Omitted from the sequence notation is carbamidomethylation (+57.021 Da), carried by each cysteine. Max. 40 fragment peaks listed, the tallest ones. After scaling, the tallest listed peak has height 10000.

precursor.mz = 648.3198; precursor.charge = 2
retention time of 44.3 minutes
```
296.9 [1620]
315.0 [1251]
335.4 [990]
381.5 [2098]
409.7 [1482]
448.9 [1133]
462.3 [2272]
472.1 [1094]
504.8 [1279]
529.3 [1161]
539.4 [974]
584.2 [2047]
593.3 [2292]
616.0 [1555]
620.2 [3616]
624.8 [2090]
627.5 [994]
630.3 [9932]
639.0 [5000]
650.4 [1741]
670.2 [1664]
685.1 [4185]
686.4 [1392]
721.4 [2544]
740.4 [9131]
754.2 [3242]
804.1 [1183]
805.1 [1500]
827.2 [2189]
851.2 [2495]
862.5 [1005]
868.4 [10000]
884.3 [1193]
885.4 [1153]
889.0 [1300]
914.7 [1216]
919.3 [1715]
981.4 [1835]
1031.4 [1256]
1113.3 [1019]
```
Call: ENAIQFMDSLK, probability 99%
Mods: none
Elemental formula: C56H90N14O19S
Calculated monoisotopic mass: 1294.6227 Da
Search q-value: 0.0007
Organism: Trichococcus patagoniensis
Order taken from the database: E1-A3, D8-K11
Annotation: 462.3 is y4, 593.3 is y5, 740.4 is y6, 868.4 is y7, 981.4 is y8, 315.0 is b3, 639.0 is p-H2O²⁺

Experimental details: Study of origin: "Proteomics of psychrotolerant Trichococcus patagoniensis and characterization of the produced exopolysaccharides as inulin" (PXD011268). The biological source of the sample is Trichococcus patagoniensis. Conditions of this sample: strain: DSM 18806T; material: cells; treatment: growth at 30 °C; extract: French press lysate, in-gel tryptic digest; fraction: gel slice b. The peptides result from digestion with trypsin. MS/MS on LTQ Orbitrap, fragmentation by CID. MS2 resolution: low (0.5 m/z tolerance).